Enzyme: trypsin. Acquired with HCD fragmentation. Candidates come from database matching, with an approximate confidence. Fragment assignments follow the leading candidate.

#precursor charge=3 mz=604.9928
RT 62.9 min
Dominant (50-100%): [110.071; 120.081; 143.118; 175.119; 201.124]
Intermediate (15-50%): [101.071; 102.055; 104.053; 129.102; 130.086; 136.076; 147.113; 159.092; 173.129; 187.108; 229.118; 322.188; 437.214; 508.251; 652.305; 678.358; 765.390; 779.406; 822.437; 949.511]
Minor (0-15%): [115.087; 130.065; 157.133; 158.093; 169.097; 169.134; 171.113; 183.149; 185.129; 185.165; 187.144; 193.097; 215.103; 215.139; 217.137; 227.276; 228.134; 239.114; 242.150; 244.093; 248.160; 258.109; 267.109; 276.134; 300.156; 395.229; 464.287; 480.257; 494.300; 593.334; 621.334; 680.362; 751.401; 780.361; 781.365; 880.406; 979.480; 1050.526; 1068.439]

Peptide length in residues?
A total of 18 residues.

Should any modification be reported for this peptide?
No reportable modification.

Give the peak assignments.
y1 at 175.12 | y3 at 437.21 | y4 at 508.25 | y5 at 621.33 | y6 at 678.36 | y7 at 765.39 | y9 at 979.48 | y10 at 1050.53 | b2 at 171.11 | b3 at 228.13 | b10 at 949.51 | y1-NH3 at 158.09 | a2 at 143.12 | AL-CO internal at 157.13 | VS-H2O internal at 169.10 | AL internal at 185.13 | VS internal at 187.11 | LT-CO internal at 187.14 | DV internal at 215.10 | LT internal at 215.14 | TH internal at 239.11 | GLA internal at 242.15 | LAD internal at 300.16 | HAL internal at 322.19 | H immonium at 110.07 | F immonium at 120.08

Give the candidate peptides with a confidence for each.
  GIGLTHALADVSGLAFDR: 0.99

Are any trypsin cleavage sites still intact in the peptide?
Zero missed sites.

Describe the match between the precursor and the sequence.
Since the calculated m/z is 604.9916, the error works out to +2.0 ppm.

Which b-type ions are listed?
b2, b3 and b10.